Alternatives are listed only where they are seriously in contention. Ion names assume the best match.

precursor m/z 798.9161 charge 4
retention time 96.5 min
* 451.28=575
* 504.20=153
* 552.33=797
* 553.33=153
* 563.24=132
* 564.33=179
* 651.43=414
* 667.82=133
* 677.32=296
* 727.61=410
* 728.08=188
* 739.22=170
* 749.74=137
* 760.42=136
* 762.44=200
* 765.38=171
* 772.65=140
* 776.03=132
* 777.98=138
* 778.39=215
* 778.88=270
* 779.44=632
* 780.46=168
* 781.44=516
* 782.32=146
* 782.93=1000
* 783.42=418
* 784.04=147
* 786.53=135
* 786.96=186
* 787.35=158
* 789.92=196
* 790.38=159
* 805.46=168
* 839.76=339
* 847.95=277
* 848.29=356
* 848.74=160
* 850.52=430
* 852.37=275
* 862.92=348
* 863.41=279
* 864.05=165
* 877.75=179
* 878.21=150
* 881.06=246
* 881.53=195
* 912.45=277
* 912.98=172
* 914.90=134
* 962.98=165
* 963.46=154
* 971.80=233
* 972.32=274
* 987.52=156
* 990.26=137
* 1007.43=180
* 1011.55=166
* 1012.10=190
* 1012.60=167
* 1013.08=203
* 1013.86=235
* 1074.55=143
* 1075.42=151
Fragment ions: 451.28: y1 +K(tmtpro), 552.33: y2 +T, 651.43: y3 +V, 779.44: y4 +Q, 850.52: y5 +A, 987.52: y6 +H, 1074.55: y7 +S, 862.92: y12^2, 912.45: y13^2 +V, 962.98: y14^2 +T, 805.46: b4, 1007.43: b6 +SD, 504.20: b6^2, 762.44: y4-NH3, 787.35: b4-H2O, 848.29: b12^2 or b19^3, 553.33: y2 iso1, 780.46: y4 iso1
Assignment: EENK(tmtpro)SDM(ox)NTVLNYIFSHAQVTK(tmtpro)
Match probability: 99%
Mass error: -2.0 ppm | Intensity explained: 35% | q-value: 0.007 | Taxon: Homo sapiens | Measured neutral mass: 3191.635 Da | Residues whose order the peaks leave open: E1-K4, S5-D6, M7-N8, L11-F15

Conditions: The sample comes from Homo sapiens. Recorded for this sample: strain: Ramos; material: cells; extract: streptavidin enrichment of probe-labelled proteins (protein-directed ABPP); method: TMT multiplex, MS3, Orbitrap; multiplexed conditions: DMSO or competitors FWG-1A, FWG-1B, FWG-2A, FWG-2B (50 µM, 3 h) followed by alkyne probes FWG-3A, FWG-3B, FWG-4A, FWG-4B (10 µM, 1 h); fraction: 09. Protease for the digest: trypsin. Ions fragmented via CID. Fragments were measured at unit resolution, so match them within 0.5 m/z.